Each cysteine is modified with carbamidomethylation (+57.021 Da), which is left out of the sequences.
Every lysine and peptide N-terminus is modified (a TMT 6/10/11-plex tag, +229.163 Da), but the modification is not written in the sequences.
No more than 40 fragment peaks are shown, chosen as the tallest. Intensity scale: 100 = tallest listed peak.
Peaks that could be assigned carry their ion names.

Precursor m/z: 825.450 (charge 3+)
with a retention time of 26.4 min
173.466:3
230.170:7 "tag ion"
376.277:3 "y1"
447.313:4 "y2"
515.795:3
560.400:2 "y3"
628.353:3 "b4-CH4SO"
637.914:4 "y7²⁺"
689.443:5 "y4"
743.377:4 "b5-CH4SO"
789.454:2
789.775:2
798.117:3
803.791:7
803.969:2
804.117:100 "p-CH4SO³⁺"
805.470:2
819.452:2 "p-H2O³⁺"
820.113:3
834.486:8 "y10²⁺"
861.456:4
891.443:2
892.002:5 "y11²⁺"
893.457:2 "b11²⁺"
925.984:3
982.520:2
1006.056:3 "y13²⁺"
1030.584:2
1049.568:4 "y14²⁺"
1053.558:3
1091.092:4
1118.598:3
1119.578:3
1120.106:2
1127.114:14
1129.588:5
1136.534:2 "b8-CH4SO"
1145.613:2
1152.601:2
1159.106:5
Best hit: M(ox)SLDDTYELKDEIAK (99%)
Chemical formula: C100[13C]12H183N20[15N]3O36S
Calculated mass: 2473.3230 Da
Cleavages seen: 9 of 14
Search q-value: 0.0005
Protein's organism: Chlamydomonas reinhardtii

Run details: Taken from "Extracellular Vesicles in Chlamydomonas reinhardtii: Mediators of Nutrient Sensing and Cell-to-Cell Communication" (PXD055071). The material is from Chlamydomonas reinhardtii. Sample conditions: material: extracellular vesicles from culture medium. Proteins were proteolysed with trypsin. Instrument used: Orbitrap Fusion. Fragmentation used: HCD.